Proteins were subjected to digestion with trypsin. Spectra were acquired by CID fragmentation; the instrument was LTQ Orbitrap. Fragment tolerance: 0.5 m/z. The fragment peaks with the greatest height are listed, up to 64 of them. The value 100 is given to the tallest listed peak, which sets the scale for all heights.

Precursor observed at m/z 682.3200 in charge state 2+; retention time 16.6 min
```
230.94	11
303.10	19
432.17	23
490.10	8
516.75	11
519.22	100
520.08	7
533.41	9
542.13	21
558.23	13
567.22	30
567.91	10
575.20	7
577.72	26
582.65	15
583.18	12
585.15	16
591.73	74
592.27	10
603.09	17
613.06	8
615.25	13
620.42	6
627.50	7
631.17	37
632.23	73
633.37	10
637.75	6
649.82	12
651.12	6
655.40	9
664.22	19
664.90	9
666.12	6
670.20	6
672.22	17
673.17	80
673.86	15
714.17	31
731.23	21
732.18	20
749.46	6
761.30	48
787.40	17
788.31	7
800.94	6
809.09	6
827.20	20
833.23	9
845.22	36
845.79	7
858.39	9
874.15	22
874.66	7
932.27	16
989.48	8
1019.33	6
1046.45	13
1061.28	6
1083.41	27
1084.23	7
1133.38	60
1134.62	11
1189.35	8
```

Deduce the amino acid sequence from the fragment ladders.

Precursor m/z 682.3200, charge 2+, neutral mass 1362.625 Da.

y series, C-terminal end first, starting from the mass of water plus a proton (19.018):
y2 303.10: +284.08 = perhaps F + H, or H + M(+15.99), or K/Q + R (order unknown)
y3 432.17: +129.07 = E
y4 519.22: +87.05 = S
y5 632.23: +113.01 = L/I
y6 761.30: +129.07 = E
y8 989.48: +228.18 = perhaps D + L/I, or E + V, or M + P, or N + N (order unknown)
y9 1046.45: +56.97 = G
y10 1133.38: +86.93 = S
The last y ion falls 230.25 short of MH+, which corresponds to perhaps D + D, or E + T, or M + V (order unknown)

b ladder (N-terminus first), start = proton (1.007):
b2 230.94: +229.93 = perhaps D + D, or E + T, or M + V (order unknown)
b ion 490.10: +259.16 = perhaps C + R, or K/Q + M (order unknown)
b ion 603.09: +112.99 = L/I
b ion 845.22: +242.13 = perhaps E + L/I, or K/Q + N (order unknown)
b ion 932.27: +87.05 = S
b ion 1061.28: +129.01 = E
b ion 1189.35: +128.07 = K/Q
Remainder from the last b ion to MH+ minus water: 156.27 = R

Across the two ladders, b 490.10 to the complement of y 989.48: 114.94 = D

Together the steps give [229.93]SGDLELSE(K/Q)R, with each open stretch written as its mass. Read L as L or I.

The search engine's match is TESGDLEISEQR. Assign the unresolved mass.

229.93: TE, 230.090 by calculation
Whole peptide: calculated 1362.626 Da, measured 1362.625.

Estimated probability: 99%
Marked peaks: 303.10 y2; 432.17 y3; 519.22 y4; 632.23 y5; 761.30 y6; 989.48 y8; 1046.45 y9; 1133.38 y10; 567.22 y10²⁺; 230.94 b2; 490.10 b5; 603.09 b6; 845.22 b8; 932.27 b9; 1061.28 b10; 1189.35 b11; 615.25 y5-NH3; 585.15 b6-H2O; 714.17 b7-H2O; 827.20 b8-H2O; 575.20 a6; 673.17 prec-H2O²⁺; 520.08 y4 13C; 633.37 y5 13C